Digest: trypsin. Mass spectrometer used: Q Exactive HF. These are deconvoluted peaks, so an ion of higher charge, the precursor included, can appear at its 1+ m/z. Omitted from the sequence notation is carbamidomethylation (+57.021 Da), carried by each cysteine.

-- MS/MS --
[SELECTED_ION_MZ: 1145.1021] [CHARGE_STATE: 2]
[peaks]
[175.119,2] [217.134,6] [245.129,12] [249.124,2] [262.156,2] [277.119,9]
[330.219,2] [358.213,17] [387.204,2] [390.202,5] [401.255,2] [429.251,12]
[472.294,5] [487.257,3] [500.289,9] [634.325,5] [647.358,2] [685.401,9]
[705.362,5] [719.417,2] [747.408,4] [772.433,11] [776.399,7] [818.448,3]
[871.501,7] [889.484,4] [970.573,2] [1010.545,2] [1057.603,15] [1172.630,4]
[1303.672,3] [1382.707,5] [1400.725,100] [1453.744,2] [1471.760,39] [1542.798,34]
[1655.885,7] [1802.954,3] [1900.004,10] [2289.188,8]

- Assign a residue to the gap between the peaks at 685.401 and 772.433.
  Observed 87.032, residue mass 87.032, matched to serine (S).

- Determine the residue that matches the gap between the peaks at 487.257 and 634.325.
  The observed gap, 147.068, agrees with the residue mass of phenylalanine (F), 147.068.

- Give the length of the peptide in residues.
  The peptide has 21 residues.

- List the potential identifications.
  1. FELPFLAAPMDSVVSPQTAIR (0.99)

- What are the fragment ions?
  175.12 y1
217.13 int(PF-CO)
245.13 int(PF)
249.12 a2
277.12 b2
358.21 int(LPF)
390.20 b3
429.25 int(PFLA)
487.26 b4
500.29 int(PFLAA)
634.33 b5
685.40 y6
719.42 a6
747.41 b6
772.43 y7
818.45 b7
871.50 y8
889.48 b8
970.57 y9
1057.60 y10
1172.63 y11
1303.67 y12
1382.71 y13-H2O
1400.73 y13
1453.74 y14-H2O
1471.76 y14
1542.80 y15
1655.89 y16
1802.95 y17
1900.00 y18
2289.19 precursor